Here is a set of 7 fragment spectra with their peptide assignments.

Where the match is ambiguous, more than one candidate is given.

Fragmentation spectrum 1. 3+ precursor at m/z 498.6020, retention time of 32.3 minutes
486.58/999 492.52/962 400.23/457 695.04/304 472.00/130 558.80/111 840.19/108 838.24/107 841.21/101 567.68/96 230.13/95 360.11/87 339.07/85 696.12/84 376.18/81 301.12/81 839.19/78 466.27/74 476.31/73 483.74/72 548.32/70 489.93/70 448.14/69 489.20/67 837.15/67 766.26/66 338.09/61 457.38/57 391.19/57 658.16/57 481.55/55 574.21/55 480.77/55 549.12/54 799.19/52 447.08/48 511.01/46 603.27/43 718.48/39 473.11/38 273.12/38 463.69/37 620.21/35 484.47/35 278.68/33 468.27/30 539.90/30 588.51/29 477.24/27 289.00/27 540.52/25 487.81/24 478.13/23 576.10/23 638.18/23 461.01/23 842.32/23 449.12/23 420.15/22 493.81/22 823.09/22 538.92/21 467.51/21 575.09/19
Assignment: [+229.1629]-GGYSTPQTLANR 0.99
Identified fragments: 360.11 = y3; 400.23 = y7²⁺; 492.52 = p-H2O³⁺; 558.80 = b9-H2O²⁺; 567.68 = b9²⁺

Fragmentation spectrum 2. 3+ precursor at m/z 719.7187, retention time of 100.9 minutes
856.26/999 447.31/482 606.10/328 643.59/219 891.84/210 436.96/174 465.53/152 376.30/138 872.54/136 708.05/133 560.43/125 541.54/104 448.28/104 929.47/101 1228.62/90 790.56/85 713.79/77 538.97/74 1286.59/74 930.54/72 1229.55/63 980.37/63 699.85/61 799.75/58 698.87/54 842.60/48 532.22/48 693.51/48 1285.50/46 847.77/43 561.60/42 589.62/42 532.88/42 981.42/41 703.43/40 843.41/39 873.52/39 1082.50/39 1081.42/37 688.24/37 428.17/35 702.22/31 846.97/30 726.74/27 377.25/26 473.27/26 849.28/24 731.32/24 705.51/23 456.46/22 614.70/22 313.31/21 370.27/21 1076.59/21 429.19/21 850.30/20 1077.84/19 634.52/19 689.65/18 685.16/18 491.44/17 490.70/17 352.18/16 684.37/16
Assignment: [+229.1629]-AQYDAAMTFGPSQIAK[+229.1629] 0.99
Identified fragments: 376.30 = y1; 377.25 = y1+i; 436.96 = y6²⁺; 447.31 = y2; 448.28 = y2+i; 465.53 = y7²⁺; 532.22 = b8-H2O²⁺; 538.97 = y8²⁺; 541.54 = b8²⁺; 560.43 = y3; 561.60 = y3+i; 606.10 = b9-H2O²⁺; 643.59 = b10²⁺; 790.56 = b13-H2O²⁺; 846.97 = b14-H2O²⁺; 856.26 = b14²⁺; 872.54 = y6; 873.52 = y6+i; 891.84 = b15²⁺; 929.47 = y7 or y15²⁺; 980.37 = b7; 981.42 = b7+i; 1076.59 = y8; 1081.42 = b8; 1228.62 = b9; 1229.55 = b9+i; 1285.50 = b10

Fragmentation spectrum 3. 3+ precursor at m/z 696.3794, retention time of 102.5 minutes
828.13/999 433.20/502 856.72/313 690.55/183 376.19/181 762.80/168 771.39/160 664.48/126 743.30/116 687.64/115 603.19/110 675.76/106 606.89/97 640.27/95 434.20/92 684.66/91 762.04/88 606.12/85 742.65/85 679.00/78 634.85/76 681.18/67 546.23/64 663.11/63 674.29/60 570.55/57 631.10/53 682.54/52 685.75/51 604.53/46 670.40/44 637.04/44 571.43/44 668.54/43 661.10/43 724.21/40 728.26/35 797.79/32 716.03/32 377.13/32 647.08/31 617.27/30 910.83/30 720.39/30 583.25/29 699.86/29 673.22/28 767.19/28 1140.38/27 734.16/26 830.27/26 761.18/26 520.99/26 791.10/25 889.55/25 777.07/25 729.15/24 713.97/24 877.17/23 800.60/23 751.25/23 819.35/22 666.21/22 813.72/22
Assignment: [+229.1629]-GFDFTLMVAGESGLGK[+229.1629] 0.99
Identified fragments: 376.19 = y1; 377.13 = y1+i; 433.20 = y2; 546.23 = y3; 603.19 = y4; 606.12 = b9²⁺; 634.85 = b10²⁺; 743.30 = b12²⁺; 762.80 = b13-H2O²⁺ or b13-NH3²⁺; 771.39 = b13²⁺; 828.13 = b14²⁺; 856.72 = b15²⁺

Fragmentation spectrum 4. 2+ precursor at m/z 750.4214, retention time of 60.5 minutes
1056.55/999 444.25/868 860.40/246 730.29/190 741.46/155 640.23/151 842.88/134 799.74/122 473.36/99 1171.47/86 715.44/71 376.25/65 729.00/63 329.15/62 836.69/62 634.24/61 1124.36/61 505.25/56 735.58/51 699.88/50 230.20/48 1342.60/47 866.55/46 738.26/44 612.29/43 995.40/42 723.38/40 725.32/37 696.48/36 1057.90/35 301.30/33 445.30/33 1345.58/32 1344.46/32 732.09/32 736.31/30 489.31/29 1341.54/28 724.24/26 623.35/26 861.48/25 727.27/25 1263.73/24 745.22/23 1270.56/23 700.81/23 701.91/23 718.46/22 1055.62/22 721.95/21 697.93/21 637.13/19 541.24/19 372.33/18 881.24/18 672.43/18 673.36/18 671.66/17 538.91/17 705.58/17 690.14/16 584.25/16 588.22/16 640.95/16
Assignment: [+229.1629]-VDPVPEEEK[+229.1629] 0.99
Identified fragments: 301.30 = a1; 329.15 = b1; 376.25 = y1; 444.25 = b2; 445.30 = b2+i; 505.25 = y2; 541.24 = b3; 612.29 = a4; 634.24 = y3; 640.23 = b4; 741.46 = p-H2O²⁺; 860.40 = y5; 861.48 = y5+i; 866.55 = b6; 995.40 = b7; 1056.55 = y7; 1124.36 = b8; 1171.47 = y8

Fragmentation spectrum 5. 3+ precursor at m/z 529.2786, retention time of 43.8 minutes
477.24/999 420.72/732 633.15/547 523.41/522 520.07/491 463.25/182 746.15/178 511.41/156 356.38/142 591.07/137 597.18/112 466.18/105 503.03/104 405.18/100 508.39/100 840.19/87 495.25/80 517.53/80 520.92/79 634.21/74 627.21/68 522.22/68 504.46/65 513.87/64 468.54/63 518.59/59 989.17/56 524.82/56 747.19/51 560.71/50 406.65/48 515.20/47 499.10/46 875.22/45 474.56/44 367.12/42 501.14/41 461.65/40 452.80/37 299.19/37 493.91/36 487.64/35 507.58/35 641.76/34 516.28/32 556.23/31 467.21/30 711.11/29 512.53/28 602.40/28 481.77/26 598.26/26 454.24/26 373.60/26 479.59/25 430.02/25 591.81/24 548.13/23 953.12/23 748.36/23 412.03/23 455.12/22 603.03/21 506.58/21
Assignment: [+229.1629]-HVMNELLDTER 0.99
Identified fragments: 356.38 = b4²⁺; 367.12 = b1; 373.60 = y6²⁺; 405.18 = y3; 420.72 = b5²⁺; 466.18 = b2; 467.21 = b2+i; 477.24 = b6²⁺; 495.25 = y8²⁺; 503.03 = y4-NH3; 520.07 = y4; 520.92 = y4+i; 523.41 = p-H2O³⁺; 560.71 = y9²⁺; 591.07 = b8²⁺; 597.18 = b3; 598.26 = b3+i; 633.15 = y5; 634.21 = y5+i; 641.76 = b9²⁺; 746.15 = y6; 747.19 = y6+i; 840.19 = b5; 875.22 = y7

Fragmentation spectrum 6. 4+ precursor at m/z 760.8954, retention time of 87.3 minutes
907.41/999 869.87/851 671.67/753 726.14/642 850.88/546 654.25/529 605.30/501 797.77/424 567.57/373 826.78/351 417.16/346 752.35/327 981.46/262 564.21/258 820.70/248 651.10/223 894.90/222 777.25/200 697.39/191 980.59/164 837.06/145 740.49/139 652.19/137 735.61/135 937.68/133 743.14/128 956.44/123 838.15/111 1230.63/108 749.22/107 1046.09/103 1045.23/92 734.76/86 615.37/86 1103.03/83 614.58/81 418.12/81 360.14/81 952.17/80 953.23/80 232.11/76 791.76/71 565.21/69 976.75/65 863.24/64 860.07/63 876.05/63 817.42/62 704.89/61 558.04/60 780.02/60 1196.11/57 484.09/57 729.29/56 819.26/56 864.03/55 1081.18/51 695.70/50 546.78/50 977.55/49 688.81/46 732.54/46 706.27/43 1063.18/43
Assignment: [+229.1629]-SK[+229.1629]PPVC[+57.0215]TLPNFLFEDGESFGQGR 0.99
Identified fragments: 232.11 = y2; 360.14 = y3; 417.16 = y4; 418.12 = y4+i; 564.21 = y5; 565.21 = y5+i; 614.58 = y11²⁺ or b7²⁺; 651.10 = y6; 671.67 = y12²⁺ or b8²⁺; 777.25 = b10²⁺; 819.26 = y8-H2O; 837.06 = y8; 850.88 = b11²⁺ or y15²⁺; 907.41 = b12²⁺ or y16²⁺; 952.17 = y9; 980.59 = b13²⁺; 1045.23 = b14²⁺; 1063.18 = y10-H2O; 1081.18 = y10; 1103.03 = b15²⁺; 1230.63 = b18-NH3²⁺ or b18-H2O²⁺

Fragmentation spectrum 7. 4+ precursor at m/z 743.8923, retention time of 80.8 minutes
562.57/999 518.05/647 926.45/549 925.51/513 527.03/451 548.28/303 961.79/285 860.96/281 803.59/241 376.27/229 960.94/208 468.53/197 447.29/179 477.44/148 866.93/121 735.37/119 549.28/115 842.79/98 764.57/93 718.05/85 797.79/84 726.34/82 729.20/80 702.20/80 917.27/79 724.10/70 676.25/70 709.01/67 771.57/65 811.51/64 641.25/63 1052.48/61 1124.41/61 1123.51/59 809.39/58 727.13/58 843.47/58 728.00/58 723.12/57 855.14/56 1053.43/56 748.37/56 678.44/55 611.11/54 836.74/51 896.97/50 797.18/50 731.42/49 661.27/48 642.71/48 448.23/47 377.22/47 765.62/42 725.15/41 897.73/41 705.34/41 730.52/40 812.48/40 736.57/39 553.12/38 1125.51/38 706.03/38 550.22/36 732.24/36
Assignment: [+229.1629]-NLPAVQTVAPMPEDSAENMSITAK[+229.1629] 0.90
Identified fragments: 376.27 = y1; 377.22 = y1+i; 447.29 = y2; 448.23 = y2+i; 477.44 = b7²⁺; 527.03 = b8²⁺; 548.28 = y3; 549.28 = y3+i; 730.52 = y5-H2O; 748.37 = y5; 811.51 = y13²⁺; 925.51 = y15²⁺; 926.45 = b16²⁺; 960.94 = y16²⁺; 1123.51 = b9

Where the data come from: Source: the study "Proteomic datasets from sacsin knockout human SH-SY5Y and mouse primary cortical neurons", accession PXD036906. Sample origin: Mus musculus. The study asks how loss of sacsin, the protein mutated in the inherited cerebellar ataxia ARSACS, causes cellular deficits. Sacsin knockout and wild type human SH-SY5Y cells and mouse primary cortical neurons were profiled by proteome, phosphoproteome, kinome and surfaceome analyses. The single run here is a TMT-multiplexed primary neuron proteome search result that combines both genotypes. The proteins had been digested by trypsin. The method of fragmentation was CID. The fragment scans are low resolution (about ±0.5 m/z).